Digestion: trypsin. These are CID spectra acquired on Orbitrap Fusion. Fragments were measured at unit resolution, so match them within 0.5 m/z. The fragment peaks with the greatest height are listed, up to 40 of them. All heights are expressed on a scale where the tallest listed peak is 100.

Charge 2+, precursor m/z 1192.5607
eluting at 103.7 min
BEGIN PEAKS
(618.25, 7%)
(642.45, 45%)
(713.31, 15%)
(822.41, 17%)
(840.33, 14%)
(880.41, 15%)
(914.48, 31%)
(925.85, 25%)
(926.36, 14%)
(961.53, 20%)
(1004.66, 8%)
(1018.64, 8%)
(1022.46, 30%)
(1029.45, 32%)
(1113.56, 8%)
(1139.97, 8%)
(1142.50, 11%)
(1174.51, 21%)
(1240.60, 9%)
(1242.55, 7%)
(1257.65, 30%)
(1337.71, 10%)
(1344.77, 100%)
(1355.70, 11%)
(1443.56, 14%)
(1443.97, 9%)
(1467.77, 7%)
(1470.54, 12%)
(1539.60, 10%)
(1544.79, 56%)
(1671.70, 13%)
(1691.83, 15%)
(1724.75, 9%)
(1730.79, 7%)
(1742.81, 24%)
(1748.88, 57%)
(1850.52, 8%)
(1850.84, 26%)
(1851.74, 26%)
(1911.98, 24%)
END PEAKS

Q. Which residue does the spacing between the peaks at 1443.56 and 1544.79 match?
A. That is a gap of 101.23, so it matches threonine (T) (residue mass 101.05).

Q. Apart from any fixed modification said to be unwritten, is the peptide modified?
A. Nope.

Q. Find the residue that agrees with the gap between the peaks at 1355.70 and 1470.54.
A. The spacing of 114.84 matches aspartate (D), whose residue mass is 115.03.

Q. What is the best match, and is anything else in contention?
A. SAADGAYGFTVSDLDSNAPVDLAK
How sure: 0.99

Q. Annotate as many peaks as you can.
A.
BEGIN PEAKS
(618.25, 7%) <b(7)-H2O>
(642.45, 45%) <y(6)>
(713.31, 15%) <y(7)>
(822.41, 17%) <b(9)-H2O>
(840.33, 14%) <b(9)>
(880.41, 15%) <n/a>
(914.48, 31%) <y(9)>
(925.85, 25%) <n/a>
(926.36, 14%) <n/a>
(961.53, 20%) <n/a>
(1004.66, 8%) <n/a>
(1018.64, 8%) <n/a>
(1022.46, 30%) <b(11)-H2O>
(1029.45, 32%) <y(10)>
(1113.56, 8%) <y(22)^2>
(1139.97, 8%) <y(23)-H2O^2>
(1142.50, 11%) <y(11)>
(1174.51, 21%) <n/a>
(1240.60, 9%) <y(12)-NH3>
(1242.55, 7%) <b(13)>
(1257.65, 30%) <y(12)>
(1337.71, 10%) <b(14)-H2O>
(1344.77, 100%) <y(13)>
(1355.70, 11%) <b(14)>
(1443.56, 14%) <y(14)>
(1443.97, 9%) <n/a>
(1467.77, 7%) <n/a>
(1470.54, 12%) <b(15)>
(1539.60, 10%) <b(16)-H2O>
(1544.79, 56%) <y(15)>
(1671.70, 13%) <b(17)>
(1691.83, 15%) <y(16)>
(1724.75, 9%) <b(18)-H2O>
(1730.79, 7%) <y(17)-H2O>
(1742.81, 24%) <b(18)>
(1748.88, 57%) <y(17)>
(1850.52, 8%) <n/a>
(1850.84, 26%) <n/a>
(1851.74, 26%) <n/a>
(1911.98, 24%) <y(18)>
END PEAKS

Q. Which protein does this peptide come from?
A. Glutathione peroxidase (AB1Y20_004737, A0AB34IZM6), residues 42 to 65.

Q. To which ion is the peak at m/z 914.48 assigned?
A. The signal at m/z 914.48 corresponds to y(9), namely the last 9 residues (SNAPVDLAK), charge 1+.

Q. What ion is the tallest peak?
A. The peak at m/z 1344.77 belongs to y(13), i.e. the last 13 residues (SDLDSNAPVDLAK), charge 1+.

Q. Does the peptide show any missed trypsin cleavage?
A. No site was missed.